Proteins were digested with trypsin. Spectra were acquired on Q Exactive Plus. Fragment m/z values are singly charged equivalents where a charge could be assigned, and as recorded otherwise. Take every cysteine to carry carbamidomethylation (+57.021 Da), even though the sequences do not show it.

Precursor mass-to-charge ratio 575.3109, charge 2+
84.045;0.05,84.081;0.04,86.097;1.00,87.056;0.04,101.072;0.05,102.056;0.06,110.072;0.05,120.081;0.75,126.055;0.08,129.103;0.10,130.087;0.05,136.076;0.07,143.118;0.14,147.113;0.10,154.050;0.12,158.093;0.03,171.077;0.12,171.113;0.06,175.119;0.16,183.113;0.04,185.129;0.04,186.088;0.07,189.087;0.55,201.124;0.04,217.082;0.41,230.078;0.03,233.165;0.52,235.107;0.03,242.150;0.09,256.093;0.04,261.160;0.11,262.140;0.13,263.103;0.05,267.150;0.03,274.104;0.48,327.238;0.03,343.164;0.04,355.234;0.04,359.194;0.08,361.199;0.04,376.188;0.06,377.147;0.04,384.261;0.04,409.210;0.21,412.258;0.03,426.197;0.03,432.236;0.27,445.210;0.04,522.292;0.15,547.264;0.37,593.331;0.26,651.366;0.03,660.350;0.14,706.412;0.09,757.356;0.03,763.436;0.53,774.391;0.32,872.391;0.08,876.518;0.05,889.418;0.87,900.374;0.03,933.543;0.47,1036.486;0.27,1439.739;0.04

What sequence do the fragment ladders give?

The precursor ion at m/z 575.3109 carries charge 2+, so its neutral mass is 1148.607 Da.

With water plus a proton (19.018) as the starting point, the y ladder from the C-terminus reads:
y1 147.113: +128.095 = K
y2 262.140: +115.027 = D
y3 409.210: +147.070 = F
y4 522.292: +113.082 = L/I
y5 593.331: +71.039 = A
y6 706.412: +113.081 = L/I
y7 763.436: +57.024 = G
y8 876.518: +113.082 = L/I
y9 933.543: +57.025 = G
Step from the last y ion to MH+: 216.07 = a gap that may be D + T, or E + S (this step gives no order)

The b series goes from the N-terminus, and its starting value is a proton (1.007):
b2 217.082: +216.075 = a gap that may be D + T, or E + S (this step gives no order)
b3 274.104: +57.022 = G

Combined: <gap 216.075>GLGLALFDK. These steps give only the mass of each gap. Read L as L or I.

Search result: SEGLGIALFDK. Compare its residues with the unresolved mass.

Gap 216.075 -> SE (216.075)
The peptide's calculated mass is 1148.608 Da.

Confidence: almost certain, 99%
Annotated peaks: [(86.097, "imm(L/I)"), (120.081, "imm(F)"), (189.087, "a2"), (763.436, "y7"), (233.165, "int. LF-28"), (274.104, "b3"), (933.543, "y9"), (217.082, "b2"), (593.331, "y5"), (409.210, "y3"), (522.292, "y4"), (143.118, "int. GL-28"), (262.140, "y2"), (261.160, "int. LF"), (129.103, "y1-18"), (147.113, "y1"), (706.412, "y6"), (242.150, "int. GIA"), (376.188, "int. LFD"), (102.056, "imm(E)"), (171.113, "int. GL"), (84.045, "imm(E-18)"), (876.518, "y8"), (263.103, "int. FD"), (130.087, "y1-17"), (84.081, "imm(K-17)"), (185.129, "int. IA"), (256.093, "b3-18"), (355.234, "int. LGIA"), (426.197, "b5-18"), (235.107, "int. FD-28")]